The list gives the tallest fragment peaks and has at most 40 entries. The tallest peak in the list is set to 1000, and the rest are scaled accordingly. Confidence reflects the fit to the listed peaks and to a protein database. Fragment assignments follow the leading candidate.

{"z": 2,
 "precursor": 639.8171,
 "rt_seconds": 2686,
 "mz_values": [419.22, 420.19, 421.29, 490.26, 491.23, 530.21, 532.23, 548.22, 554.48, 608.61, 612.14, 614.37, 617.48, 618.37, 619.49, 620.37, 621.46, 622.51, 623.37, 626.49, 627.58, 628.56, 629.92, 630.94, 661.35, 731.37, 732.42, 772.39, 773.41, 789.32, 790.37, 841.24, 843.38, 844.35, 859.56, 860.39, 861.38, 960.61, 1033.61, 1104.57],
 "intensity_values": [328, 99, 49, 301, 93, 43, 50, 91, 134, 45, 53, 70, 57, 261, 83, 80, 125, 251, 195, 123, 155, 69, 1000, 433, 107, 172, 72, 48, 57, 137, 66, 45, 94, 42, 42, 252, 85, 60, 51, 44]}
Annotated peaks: 419.22 -> y3; 490.26 -> y4; 618.37 -> y5; 731.37 -> y6; 859.56 -> y7; 960.61 -> y8; 554.48 -> y9^2; 420.19 -> b4; 548.22 -> b5; 661.35 -> b6; 789.32 -> b7; 860.39 -> b8; 1104.57 -> b10; 530.21 -> b5-18; 772.39 -> b7-17; 843.38 -> b8-17; 491.23 -> y4+i; 619.49 -> y5+i; 732.42 -> y6+i; 790.37 -> b7+i; 844.35 -> b8-17+i; 861.38 -> b8+i
Leading candidate: GNM[Oxidation]TQIQAPFR
Probability correct: 99%
PTMs: oxidation on M3
Chemical formula: C54H87N17O17S
Error: +0.8 ppm
Bonds covered: 8 of 10
Precursor neutral mass: 1277.620 Da
Residues whose order the peaks leave open: G1-N2, P9-F10

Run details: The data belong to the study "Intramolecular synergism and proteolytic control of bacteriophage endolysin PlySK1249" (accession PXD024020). Organisms in this study: Streptococcus agalactiae FSL S3-026 and Streptococcus dysgalactiae subsp. equisimilis SK1249. The digest was prepared with trypsin. Fragments were measured at unit resolution, so match them within 0.5 m/z.